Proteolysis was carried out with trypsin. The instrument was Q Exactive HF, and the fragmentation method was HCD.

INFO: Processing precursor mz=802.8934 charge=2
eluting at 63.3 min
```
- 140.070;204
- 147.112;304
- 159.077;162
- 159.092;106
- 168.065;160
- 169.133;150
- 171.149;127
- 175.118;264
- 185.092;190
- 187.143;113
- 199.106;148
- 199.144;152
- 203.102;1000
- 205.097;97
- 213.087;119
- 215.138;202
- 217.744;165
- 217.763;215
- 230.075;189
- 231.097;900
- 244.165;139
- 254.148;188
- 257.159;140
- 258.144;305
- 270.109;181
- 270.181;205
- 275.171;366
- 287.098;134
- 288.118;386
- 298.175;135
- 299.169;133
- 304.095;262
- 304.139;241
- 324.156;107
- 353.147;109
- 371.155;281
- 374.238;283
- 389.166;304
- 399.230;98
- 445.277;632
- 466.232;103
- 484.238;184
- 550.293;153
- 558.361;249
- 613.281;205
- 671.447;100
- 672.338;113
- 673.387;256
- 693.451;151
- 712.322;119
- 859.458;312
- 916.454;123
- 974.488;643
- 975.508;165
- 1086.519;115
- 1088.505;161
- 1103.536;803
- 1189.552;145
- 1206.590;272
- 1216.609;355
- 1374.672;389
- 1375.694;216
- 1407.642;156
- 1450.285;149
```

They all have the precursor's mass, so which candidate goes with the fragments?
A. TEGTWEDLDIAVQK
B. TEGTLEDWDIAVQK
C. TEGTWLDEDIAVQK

Candidate B: TEGTLEDWDIAVQK.

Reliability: 99%
Peak labels: 147.112 [y1], 275.171 [y2], 374.238 [y3], 445.277 [y4], 558.361 [y5], 673.387 [y6], 859.458 [y7], 974.488 [y8], 1103.536 [y9], 1216.609 [y10], 1374.672 [y12], 231.097 [b2], 288.118 [b3], 389.166 [b4], 257.159 [y2-H2O], 258.144 [y2-NH3], 1086.519 [y9-NH3], 213.087 [b2-H2O], 270.109 [b3-H2O], 371.155 [b4-H2O], 484.238 [b5-H2O], 613.281 [b6-H2O], 203.102 [a2], 159.077 [int GT], 187.143 [int TL-CO], 215.138 [int TL], 299.169 [int AVQ], 159.092 [imm. W]